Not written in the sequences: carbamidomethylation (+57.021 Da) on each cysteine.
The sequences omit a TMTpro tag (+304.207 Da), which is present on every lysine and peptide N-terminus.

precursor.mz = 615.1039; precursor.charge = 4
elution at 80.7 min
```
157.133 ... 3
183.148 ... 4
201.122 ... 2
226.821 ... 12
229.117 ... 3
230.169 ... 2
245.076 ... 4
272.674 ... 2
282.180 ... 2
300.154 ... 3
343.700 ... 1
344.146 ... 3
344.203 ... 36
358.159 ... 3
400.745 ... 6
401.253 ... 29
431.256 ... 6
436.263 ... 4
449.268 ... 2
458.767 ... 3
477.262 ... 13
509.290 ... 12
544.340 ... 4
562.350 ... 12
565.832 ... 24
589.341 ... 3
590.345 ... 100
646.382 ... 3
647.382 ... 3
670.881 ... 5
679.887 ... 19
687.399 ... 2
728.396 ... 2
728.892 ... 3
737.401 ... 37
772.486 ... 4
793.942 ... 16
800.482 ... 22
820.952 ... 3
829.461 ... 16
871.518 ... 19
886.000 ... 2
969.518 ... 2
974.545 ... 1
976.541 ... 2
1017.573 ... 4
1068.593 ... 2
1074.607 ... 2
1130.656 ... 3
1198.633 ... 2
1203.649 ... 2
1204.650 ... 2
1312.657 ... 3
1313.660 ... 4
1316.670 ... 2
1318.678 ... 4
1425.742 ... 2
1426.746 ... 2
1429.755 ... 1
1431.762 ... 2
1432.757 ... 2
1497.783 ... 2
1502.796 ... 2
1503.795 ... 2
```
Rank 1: GS[+27.9949]LPIALDEVITDGHKR, 40%
Observed mass: 2456.386 Da
Fragment matches: b3 at 590.345 | y10^2 at 737.401 | y4^2 at 401.253 | y7^2 at 565.832 | b5 at 800.482 | b6 at 871.518 | y9^2 at 679.887 | y11^2 at 793.942 | y12^2 at 829.461 | b2 at 477.262 | y6^2 at 509.290 | a3 at 562.350 | y9-H2O^2 at 670.881 | DE internal at 245.076 | a5 at 772.486 | y6 at 1017.573 | S[+27.9949]L internal at 229.117 | ALD internal at 300.154 | y10-NH3^2 at 728.892 | y5^2 at 458.767 | LDE internal at 358.159 | y7 at 1130.656 | DEV internal at 344.146 | y12-NH3^2 at 820.952 | y13^2 at 886.000 | b4 at 687.399 | PIA internal at 282.180 | S[+27.9949]L-CO internal at 201.122 | a2 at 449.268 | y10-H2O^2 at 728.396

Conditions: Digestion enzyme: trypsin. The measurements were made on Orbitrap Fusion Lumos.